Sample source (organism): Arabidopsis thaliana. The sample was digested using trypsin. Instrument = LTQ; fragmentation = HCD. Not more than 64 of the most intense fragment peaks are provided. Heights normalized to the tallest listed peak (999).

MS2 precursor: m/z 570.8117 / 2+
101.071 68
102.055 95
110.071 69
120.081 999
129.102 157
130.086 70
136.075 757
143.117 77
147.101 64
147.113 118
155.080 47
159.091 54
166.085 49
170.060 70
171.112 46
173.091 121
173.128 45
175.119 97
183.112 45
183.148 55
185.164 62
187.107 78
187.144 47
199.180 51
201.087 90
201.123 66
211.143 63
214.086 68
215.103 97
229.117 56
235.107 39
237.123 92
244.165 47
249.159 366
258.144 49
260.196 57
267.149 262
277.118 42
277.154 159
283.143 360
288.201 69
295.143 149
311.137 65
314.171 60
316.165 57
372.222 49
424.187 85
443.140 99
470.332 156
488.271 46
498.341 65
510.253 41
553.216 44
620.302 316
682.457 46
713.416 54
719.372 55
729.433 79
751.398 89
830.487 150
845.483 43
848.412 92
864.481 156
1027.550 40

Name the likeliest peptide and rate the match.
{"FYTGAMPILK": "high"}

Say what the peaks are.
imm(F) 120.081, y1-H2O 129.102, y1-NH3 130.086, imm(Y) 136.075, y1 147.113, y2 260.196, a2 283.143, b2 311.137, y4 470.332, y9-H2O^2 488.271, y7 729.433, y8 830.487

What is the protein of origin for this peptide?
Vacuolar protein sorting-associated protein 51 homolog (VPS51, Q0WQ75), residues 182 to 191 (not unique: other genes encoding it, 3).

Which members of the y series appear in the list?
y1, y2, y4, y7 and y8.

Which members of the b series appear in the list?
b2.